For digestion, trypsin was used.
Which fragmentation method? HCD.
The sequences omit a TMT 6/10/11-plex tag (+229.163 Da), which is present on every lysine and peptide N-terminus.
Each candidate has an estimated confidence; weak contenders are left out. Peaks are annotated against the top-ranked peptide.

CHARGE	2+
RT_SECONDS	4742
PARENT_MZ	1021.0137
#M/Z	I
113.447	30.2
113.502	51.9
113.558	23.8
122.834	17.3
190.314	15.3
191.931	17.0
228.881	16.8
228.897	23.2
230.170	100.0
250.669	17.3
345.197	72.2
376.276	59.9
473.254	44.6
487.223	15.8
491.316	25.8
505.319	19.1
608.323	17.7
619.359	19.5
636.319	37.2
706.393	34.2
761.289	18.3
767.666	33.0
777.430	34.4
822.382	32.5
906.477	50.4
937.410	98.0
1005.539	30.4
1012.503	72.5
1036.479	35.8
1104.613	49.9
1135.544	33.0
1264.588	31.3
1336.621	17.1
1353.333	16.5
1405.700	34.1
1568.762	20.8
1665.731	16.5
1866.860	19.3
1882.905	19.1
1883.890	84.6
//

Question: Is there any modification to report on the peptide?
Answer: No reportable modification.

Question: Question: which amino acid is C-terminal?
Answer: K, that is, lysine.

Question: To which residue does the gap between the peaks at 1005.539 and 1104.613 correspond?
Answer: The residue mass of valine (V) is 99.068, which matches the gap of 99.074.

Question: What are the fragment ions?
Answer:
mz,ion
376.28,y1
505.32,y2
619.36,y3
706.39,y4
777.43,y5
906.48,y6
1005.54,y7
1104.61,y8
1405.70,y11
1568.76,y12
345.20,b1
473.25,b2
636.32,b3
822.38,b5
937.41,b6
1036.48,b7
1135.54,b8
1264.59,b9
1665.73,b13
608.32,a3
1012.50,prec-NH3++
230.17,intact tag

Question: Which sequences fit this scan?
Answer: DQYGEDVVEASNEK
ID confidence: 0.99

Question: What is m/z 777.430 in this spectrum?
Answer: The ion observed at m/z 777.430 is y5. It represents the last 5 residues (ASNEK), charge 1+.

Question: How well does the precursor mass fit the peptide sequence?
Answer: With a calculated m/z of 1021.0099, the error comes to +3.7 ppm.